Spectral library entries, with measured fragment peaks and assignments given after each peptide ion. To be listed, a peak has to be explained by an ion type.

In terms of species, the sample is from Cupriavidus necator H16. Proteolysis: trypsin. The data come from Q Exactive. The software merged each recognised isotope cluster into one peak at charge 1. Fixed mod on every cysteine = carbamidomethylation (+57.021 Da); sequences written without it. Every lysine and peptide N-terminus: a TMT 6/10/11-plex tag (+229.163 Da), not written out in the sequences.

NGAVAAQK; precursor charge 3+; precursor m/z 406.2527
101.072	131	imm. Q
230.171	775	cleaved tag
244.158	99	y2-NH3^2
344.218	101	b1
376.277	999	y1
401.236	319	b2
472.274	982	b3
487.309	272	y2-NH3
504.336	350	y2
543.346	142	a4
571.342	695	b4
575.373	211	y3
642.379	307	b5
646.410	80	y4
Est. probability: 99%

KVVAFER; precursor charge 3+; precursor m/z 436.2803
102.056	91	imm. E
112.088	127	imm. R-NH3
120.082	224	imm. F
158.093	186	y1-NH3
175.120	755	y1
230.171	536	cleaved tag
522.270	60	y4
559.436	117	a1
587.431	108	b1
621.337	52	y5
658.505	94	a2
686.500	117	b2
720.405	54	y6
757.574	67	a3
785.568	198	b3
828.613	56	a4
856.606	292	b4
975.678	87	a5
1003.674	136	b5
1104.723	42	a6
1132.717	91	b6
1306.828	999	precursor
Est. probability: 99%

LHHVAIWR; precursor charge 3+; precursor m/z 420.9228
110.072	999	imm. H
112.088	38	imm. R-NH3
143.119	34	internal-VA-CO
158.093	64	y1-NH3
159.093	164	imm. W
171.114	23	internal-VA
175.120	250	y1
209.141	76	internal-HV-CO
230.172	332	cleaved tag
237.136	31	internal-HV
300.170	18	internal-IW
315.261	113	a1
343.256	305	b1
344.174	135	y2-NH3
361.200	48	y2
452.321	122	a2
474.284	44	y3
480.316	380	b2
545.322	253	y4
589.381	122	a3
617.375	114	b3
644.390	155	y5
781.450	43	y6
Est. probability: 99%